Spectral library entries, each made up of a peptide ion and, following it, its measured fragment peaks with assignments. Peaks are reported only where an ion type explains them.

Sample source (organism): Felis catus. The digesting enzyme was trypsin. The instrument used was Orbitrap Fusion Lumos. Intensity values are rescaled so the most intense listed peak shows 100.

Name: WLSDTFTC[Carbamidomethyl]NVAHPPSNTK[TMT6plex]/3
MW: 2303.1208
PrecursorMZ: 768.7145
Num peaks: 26
110.07 4 imm. H
159.09 20 imm. W
230.17 5 tag ion
272.17 30 a(2)
300.17 6 b(2)
304.11 3 int SDT
376.27 4 y(1)
388.23 4 y(5)^2
436.75 29 y(6)^2
477.32 2 y(2)
505.28 5 y(7)^2
591.36 3 y(3)
678.40 7 y(4)
727.37 4 y(11)^2
775.45 20 y(5)
777.90 8 y(12)^2
851.43 7 y(13)^2
854.49 3 y(6)-H2O
855.48 3 y(6)-NH3
872.50 100 y(6)
901.95 5 y(14)^2
959.46 3 y(15)^2
1002.98 16 y(16)^2
1009.56 6 y(7)
1059.52 3 y(17)^2
1080.59 5 y(8)
Probability: 0.99

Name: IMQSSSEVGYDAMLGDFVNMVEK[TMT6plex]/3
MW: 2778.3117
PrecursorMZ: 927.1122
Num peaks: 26
101.07 8 imm. Q
104.05 19 imm. M
120.08 44 imm. F
136.08 14 imm. Y
216.10 7 int QS
217.14 20 a(2)
230.17 38 tag ion
245.13 13 b(2)
260.11 10 int MQ
286.14 13 int EVG
336.12 10 int GYD
345.16 7 int VNM
373.19 10 b(3)
376.27 87 y(1)
487.31 11 y(2)-H2O
505.32 100 y(2)
604.38 85 y(3)
735.42 35 y(4)
763.33 7 b(7)
832.44 10 y(5)-NH3
849.47 89 y(5)
862.39 11 b(8)
919.42 7 b(9)
948.53 23 y(6)
1197.50 7 b(11)
1267.65 26 y(9)
Probability: 0.99

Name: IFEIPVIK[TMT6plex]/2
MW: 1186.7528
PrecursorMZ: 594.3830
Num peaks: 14
120.08 4 imm. F
230.17 31 tag ion
362.20 11 a(3)
376.27 24 y(1)
390.20 60 b(3)
475.29 22 a(4)
489.36 17 y(2)
503.28 44 b(4)
588.42 5 y(3)
671.41 4 a(6)
685.48 100 y(4)
699.40 9 b(6)
798.56 20 y(5)
812.49 8 b(7)
Probability: 0.98

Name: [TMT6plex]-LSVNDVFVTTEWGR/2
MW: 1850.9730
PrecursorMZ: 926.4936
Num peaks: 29
120.08 9 imm. F
159.09 11 imm. W
175.12 18 y(1)
230.17 94 tag ion
315.26 28 a(1)
343.25 36 b(1)
401.19 12 y(3)-NH3
402.29 8 a(2)
418.22 36 y(3)
430.28 31 b(2)
501.36 10 a(3)
529.35 15 b(3)
643.39 12 b(4)
648.31 6 y(5)
749.35 13 y(6)
758.42 100 b(5)
848.42 10 y(7)
857.49 40 b(6)
917.48 24 p-H2O^2
995.49 19 y(8)
1004.56 42 b(7)
1094.56 65 y(9)
1103.62 20 b(8)
1204.68 7 b(9)
1209.58 12 y(10)
1323.62 26 y(11)
1422.69 15 y(12)
1434.77 7 b(11)
1509.72 48 y(13)
Probability: 0.99